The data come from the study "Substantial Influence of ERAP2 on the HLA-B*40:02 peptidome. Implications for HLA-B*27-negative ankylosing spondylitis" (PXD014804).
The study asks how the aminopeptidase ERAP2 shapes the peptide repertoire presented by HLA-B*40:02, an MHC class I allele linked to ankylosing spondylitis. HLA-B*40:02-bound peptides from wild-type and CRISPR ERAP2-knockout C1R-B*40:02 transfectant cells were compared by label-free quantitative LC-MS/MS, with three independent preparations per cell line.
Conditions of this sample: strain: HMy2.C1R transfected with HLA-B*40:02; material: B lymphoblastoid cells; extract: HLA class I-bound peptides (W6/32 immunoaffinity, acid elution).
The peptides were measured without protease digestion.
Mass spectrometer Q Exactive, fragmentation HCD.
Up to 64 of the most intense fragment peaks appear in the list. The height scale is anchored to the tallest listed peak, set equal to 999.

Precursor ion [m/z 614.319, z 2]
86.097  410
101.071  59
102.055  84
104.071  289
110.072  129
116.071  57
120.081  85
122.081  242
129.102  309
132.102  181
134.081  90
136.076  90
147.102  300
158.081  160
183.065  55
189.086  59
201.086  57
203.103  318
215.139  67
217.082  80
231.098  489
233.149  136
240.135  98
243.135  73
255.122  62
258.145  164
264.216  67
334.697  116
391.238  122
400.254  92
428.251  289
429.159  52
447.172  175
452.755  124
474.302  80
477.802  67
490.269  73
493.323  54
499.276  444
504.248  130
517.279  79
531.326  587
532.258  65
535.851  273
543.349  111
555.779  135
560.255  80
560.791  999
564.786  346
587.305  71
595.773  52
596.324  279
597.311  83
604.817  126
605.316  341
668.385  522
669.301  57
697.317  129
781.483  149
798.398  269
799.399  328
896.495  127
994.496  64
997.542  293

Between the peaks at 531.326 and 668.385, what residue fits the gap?
Spacing 137.059 -> histidine (H), residue mass 137.059.

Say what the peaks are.
474.302	y4
531.326	y5
668.385	y6
334.697	y6²⁺
391.238	y7²⁺
896.495	y8
997.542	y9
499.276	y9²⁺
231.098	b2
447.172	b4
560.255	b5
697.317	b6
555.779	b10²⁺
490.269	y9-H2O²⁺
429.159	b4-H2O
203.103	a2
532.258	a5
605.316	prec-H2O²⁺
189.086	internal-TD-CO
217.082	internal-TD
240.135	internal-GSL-H2O
258.145	internal-GSL
86.097	imm L/I
102.055	imm E
110.072	imm H

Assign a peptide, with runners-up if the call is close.
TETDLHGSLRV
Match confidence: 99%
Runners-up: none found

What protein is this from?
Ubiquitin-conjugating enzyme E2 Z (UBE2Z, Q9H832), residues 344 to 354.